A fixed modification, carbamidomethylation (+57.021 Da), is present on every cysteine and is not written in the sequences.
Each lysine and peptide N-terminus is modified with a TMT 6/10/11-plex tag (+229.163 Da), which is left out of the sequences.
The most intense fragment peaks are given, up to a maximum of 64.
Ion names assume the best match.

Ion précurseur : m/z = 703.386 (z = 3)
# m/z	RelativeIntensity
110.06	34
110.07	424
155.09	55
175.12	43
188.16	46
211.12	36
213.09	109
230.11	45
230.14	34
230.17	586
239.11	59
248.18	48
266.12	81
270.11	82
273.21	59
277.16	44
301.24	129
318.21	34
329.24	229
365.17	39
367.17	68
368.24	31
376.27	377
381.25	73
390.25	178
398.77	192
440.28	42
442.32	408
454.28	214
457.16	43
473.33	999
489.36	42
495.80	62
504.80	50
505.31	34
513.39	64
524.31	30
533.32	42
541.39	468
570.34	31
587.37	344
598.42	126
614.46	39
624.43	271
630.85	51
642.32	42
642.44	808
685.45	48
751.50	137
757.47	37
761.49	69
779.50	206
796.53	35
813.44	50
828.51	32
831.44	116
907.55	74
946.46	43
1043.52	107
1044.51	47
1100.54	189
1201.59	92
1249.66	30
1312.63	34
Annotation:
473.33: y_2
642.44: b_4
230.17: whole tag
541.39: b_3
110.07: immonium H
442.32: b_2
376.27: y_1
587.37: y_3
624.43: b_4-H2O
329.24: b_1
454.28: b_6²⁺
779.50: b_5
1100.54: y_8
390.25: b_5²⁺
751.50: a_5
301.24: a_1
831.44: y_5
213.09: int(PD)
1043.52: y_7
1201.59: y_9
270.11: int(GPD)
266.12: int(HQ)
907.55: b_6
381.25: b_5-H2O²⁺
761.49: b_5-H2O
367.17: int(THQ)
513.39: a_3
495.80: b_7-H2O²⁺
239.11: int(TH)
813.44: y_5-H2O
504.80: b_7²⁺
230.11: int(QT)
457.16: int(PDED)
946.46: y_6
533.32: b_8²⁺
211.12: int(TH-CO)
1312.63: y_10-NH3
570.34: y_3-NH3
524.31: b_8-H2O²⁺
Sequence: VLVTHQTGPDEDNPK
Chance of being right: 0.99
Modified residues: only the fixed ones
Matched intensity: 85%
Bonds covered: 13 of 14
Protein match: Plexin-A4 (Plxna4, Q80UG2)
Residues: 79-93
Protein's organism: Mus musculus
Neutral mass: 2107.136 Da

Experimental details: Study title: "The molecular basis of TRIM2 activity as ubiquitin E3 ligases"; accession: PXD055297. Species listed for the study: Homo sapiens and Mus musculus. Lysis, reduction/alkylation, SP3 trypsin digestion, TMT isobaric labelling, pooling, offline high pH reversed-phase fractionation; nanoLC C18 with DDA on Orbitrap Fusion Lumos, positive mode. Recorded for this sample: method: TMT isobaric labelling, high pH reversed-phase fractionation, nanoLC-MS/MS DDA; fraction: fraction 11. Proteolytic enzyme: trypsin. Acquired with HCD fragmentation.